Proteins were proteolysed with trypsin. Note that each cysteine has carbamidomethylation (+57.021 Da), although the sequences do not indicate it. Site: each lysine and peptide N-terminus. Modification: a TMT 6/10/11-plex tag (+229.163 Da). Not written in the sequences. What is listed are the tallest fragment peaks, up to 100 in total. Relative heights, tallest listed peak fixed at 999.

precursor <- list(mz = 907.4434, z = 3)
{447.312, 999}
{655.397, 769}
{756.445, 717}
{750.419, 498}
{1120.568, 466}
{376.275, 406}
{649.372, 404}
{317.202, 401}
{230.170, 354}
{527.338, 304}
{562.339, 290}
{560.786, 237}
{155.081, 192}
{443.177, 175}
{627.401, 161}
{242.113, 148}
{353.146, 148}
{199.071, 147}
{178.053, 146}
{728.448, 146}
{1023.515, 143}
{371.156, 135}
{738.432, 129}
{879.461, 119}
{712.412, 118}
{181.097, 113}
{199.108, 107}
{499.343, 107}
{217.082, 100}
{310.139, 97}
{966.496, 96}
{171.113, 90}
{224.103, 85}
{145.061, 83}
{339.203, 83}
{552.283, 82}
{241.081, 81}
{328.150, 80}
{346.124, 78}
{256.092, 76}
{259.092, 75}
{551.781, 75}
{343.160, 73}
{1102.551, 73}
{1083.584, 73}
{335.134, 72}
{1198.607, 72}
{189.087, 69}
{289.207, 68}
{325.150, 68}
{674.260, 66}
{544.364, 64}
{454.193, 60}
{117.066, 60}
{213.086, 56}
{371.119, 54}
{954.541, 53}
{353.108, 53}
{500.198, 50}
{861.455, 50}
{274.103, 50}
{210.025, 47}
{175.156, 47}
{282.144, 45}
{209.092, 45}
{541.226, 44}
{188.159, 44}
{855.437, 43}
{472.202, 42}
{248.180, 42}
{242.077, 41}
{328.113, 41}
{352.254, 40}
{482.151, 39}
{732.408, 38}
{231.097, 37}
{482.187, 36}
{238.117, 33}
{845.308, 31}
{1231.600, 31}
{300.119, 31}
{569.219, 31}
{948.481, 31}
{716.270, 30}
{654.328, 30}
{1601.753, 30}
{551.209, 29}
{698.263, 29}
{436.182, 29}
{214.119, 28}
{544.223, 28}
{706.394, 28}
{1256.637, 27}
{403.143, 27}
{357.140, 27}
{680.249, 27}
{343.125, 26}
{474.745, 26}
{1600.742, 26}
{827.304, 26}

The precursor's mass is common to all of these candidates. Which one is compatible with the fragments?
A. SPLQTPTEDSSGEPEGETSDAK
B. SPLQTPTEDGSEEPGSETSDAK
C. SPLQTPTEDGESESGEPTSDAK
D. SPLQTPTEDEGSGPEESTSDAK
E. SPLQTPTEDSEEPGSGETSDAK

B, SPLQTPTEDGSEEPGSETSDAK. Count of matched b and y ions: 13 for A, 18 for B, 15 for C, 13 for D and 14 for E.

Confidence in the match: 0.99
Peak identities:
376.275 y(1)
447.312 y(2)
562.339 y(3)
649.372 y(4)
750.419 y(5)
879.461 y(6)
966.496 y(7)
1023.515 y(8)
1120.568 y(9)
560.786 y(9)^2+
317.202 b(1)
527.338 b(3)
655.397 b(4)
756.445 b(5)
954.541 b(7)
1083.584 b(8)
1198.607 b(9)
1600.742 b(13)
732.408 y(5)-H2O
861.455 y(6)-H2O
948.481 y(7)-H2O
474.745 y(7)-H2O^2+
1102.551 y(9)-H2O
551.781 y(9)-H2O^2+
1231.600 y(10)-H2O
738.432 b(5)-H2O
289.207 a(1)
499.343 a(3)
627.401 a(4)
728.448 a(5)
117.066 internal-GS-CO
145.061 internal-GS
155.081 internal-PG
171.113 internal-TP-CO
181.097 internal-TP-H2O
189.087 internal-TS
199.071 internal-SE-H2O
199.108 internal-TP
213.086 internal-TE-H2O
217.082 internal-SE
224.103 internal-PGS-H2O
231.097 internal-TE
241.081 internal-EE-H2O
242.113 internal-PGS
256.092 internal-GSE-H2O
259.092 internal-EE
274.103 internal-GSE
310.139 internal-PTE-H2O
328.113 internal-TED-H2O
328.150 internal-PTE
339.203 internal-PLQ
346.124 internal-TED
371.156 internal-EPGS
403.143 internal-TEDG
443.177 internal-PTED
472.202 internal-PGSET
500.198 internal-PTEDG
230.170 cleaved tag
552.283 y(9)-H2O^2+ M+1
1601.753 b(13) M+1